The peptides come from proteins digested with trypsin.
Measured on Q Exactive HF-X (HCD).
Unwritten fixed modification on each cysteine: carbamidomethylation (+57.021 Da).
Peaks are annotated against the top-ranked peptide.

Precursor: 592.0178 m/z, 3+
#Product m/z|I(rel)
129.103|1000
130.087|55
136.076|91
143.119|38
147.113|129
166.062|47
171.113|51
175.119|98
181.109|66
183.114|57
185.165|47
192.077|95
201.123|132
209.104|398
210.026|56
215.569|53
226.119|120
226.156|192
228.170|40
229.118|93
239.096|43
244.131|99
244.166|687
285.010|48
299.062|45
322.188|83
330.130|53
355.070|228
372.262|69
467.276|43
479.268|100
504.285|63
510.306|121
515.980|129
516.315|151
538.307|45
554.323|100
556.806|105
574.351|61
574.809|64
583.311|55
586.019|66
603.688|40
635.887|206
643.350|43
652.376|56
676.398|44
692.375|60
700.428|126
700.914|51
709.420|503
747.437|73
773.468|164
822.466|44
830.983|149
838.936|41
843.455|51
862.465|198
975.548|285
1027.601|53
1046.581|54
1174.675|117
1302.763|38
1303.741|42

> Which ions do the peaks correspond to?
y1-18 = 129.103, y1-17 = 130.087, y1 = 147.113, a2 = 201.123, y2-18 = 226.156, b2 = 229.118, b4-17^2 = 244.131, y2 = 244.166, y3 = 372.262, b4 = 504.285, y14^3 = 515.980, y14^3 13C = 516.315, y15^3 = 554.323, precursor-18^3 = 586.019, y12^2 = 635.887, y13-17^2 = 700.914, y13^2 = 709.420, y14^2 = 773.468, y15-17^2 = 822.466, y15^2 = 830.983

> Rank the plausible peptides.
LDKFGRPFLGATVKPK (secure)